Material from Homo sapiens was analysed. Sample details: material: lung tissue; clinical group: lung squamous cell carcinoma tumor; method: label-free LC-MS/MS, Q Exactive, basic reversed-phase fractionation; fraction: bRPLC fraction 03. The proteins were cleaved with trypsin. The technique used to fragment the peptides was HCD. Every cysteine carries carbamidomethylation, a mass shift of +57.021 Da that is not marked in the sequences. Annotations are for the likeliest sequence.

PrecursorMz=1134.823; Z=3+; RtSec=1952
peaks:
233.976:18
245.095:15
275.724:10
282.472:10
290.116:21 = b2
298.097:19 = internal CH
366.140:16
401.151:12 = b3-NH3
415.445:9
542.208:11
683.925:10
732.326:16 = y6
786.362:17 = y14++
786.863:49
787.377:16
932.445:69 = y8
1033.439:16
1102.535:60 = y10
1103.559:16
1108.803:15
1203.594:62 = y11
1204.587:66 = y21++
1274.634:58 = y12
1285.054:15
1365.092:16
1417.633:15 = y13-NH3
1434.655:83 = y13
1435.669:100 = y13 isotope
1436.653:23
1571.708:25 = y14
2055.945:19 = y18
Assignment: (+43.01)-M(+15.99)VQEQCCHSQLEELHCATGISLANEQDR, probability 0.90
PTMs: carbamylation on the N-terminus and oxidation on M1 | Chemical formula: C134H216N44O52S4 | Theoretical neutral mass: 3401.4493 Da | Bond coverage: 10 of 27 | Neutral mass: 3401.447 Da | Residues the ladder does not order: M1-V2, Q3-C7, H8-Q10, L11-L14, G19-I20, S21-L22, A23-R28